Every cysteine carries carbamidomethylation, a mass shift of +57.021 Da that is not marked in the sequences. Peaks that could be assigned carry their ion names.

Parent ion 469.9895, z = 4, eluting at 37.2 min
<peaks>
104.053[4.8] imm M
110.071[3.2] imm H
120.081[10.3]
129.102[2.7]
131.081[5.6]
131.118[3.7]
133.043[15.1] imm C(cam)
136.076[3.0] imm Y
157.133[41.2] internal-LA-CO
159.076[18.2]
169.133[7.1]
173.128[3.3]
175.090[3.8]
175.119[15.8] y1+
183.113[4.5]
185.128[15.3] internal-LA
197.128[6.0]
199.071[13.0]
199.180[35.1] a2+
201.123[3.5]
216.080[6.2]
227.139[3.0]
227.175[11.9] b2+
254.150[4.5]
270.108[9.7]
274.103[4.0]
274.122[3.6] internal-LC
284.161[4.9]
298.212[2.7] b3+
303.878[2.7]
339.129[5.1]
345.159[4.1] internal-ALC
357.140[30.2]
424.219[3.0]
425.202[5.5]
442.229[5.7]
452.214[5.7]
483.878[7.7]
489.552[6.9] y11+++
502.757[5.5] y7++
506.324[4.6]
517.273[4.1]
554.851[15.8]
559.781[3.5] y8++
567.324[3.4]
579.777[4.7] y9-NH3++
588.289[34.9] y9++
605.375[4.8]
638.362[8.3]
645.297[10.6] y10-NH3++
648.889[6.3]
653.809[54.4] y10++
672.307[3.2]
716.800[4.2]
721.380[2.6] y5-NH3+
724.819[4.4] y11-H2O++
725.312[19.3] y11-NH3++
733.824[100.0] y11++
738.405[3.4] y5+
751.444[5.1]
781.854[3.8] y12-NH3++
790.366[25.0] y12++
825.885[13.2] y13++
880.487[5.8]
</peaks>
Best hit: ILALCMGNHELYMRR
P(correct): 0.99
Alternative assignments: none close
Mods: only the fixed ones
Theoretical neutral mass: 1875.9270 Da
Intensity explained: 65%
Backbone bonds with an ion: 9 of 14
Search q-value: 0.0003
Order not fixed by the main ion series: H9-E10, L11-R14
Looks chimeric with: MALDVEIATYRK, 3+, precursor 470.59. Ions: y4+ (567.32) | y5+ (638.36) | y6+ (751.44) | y7+ (880.49)

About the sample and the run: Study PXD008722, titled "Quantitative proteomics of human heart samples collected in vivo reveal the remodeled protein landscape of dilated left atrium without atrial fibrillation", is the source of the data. Taxon: Homo sapiens. Conditions of this sample: material: right atrium biopsy; clinical group: mitral valve regurgitation; fraction: 6. The digestion used trypsin. The measurements used Q Exactive as the mass spectrometer and HCD for fragmentation.